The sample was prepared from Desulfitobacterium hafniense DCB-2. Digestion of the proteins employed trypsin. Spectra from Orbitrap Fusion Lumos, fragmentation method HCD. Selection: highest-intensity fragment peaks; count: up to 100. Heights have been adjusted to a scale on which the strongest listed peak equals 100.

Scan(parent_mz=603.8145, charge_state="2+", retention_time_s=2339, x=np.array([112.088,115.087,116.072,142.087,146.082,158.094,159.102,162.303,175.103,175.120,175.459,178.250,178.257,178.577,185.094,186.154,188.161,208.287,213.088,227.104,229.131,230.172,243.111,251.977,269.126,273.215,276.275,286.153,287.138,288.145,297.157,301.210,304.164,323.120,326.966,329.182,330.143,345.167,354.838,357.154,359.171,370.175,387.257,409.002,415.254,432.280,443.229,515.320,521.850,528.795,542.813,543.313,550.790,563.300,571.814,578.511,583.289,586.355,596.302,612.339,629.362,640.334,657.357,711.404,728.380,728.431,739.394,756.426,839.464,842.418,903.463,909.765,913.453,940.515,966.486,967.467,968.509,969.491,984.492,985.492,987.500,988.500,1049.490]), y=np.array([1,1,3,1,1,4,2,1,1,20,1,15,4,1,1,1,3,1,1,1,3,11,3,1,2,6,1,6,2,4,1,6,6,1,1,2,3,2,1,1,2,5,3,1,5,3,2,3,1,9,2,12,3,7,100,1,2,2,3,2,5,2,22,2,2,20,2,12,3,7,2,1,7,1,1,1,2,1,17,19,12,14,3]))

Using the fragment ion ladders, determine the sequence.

The precursor at m/z 603.8145, charge 2+, has a neutral mass of 1205.614 Da.

Start at 1.007 (a proton) and follow the b series from the N-terminus:
b1 301.210: +300.203 = A with the terminal +229.16
b2 415.254: +114.044 = N
b3 543.313: +128.059 = Q
b4 657.357: +114.044 = N
b5 756.426: +99.069 = V
b6 903.463: +147.037 = M(+15.99)
Interval from the last b ion to the full peptide (MH+ less H2O): 285.15 = a gap that could be E + R, or V + W

Reading, N- to C-terminus: (tmt)-ANQNVM(ox)(285.15 Da) (unresolved stretches are given as masses).

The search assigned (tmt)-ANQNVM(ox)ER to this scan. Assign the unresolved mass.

285.15: ER, 285.144 by calculation
The peptide's calculated mass is 1205.603 Da.

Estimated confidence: 99%
Interpreted peaks: immonium R-NH3 (112.088); y1-NH3 (158.094); y1 (175.120); cleaved tag (230.172); a1 (273.215); y2-H2O (286.153); y2-NH3 (287.138); b1 (301.210); y2 (304.164); int NQN (357.154); a2 (387.257); b2 (415.254); a3 (515.320); b3 (543.313); prec-CH4SO++ (571.814); a4 (629.362); b4-NH3 (640.334); b4 (657.357); a5 (728.431); b5-NH3 (739.394); b5 (756.426); b6-CH4SO (839.464); y7-CH4SO (842.418); b6 (903.463); b7-CH4SO (968.509)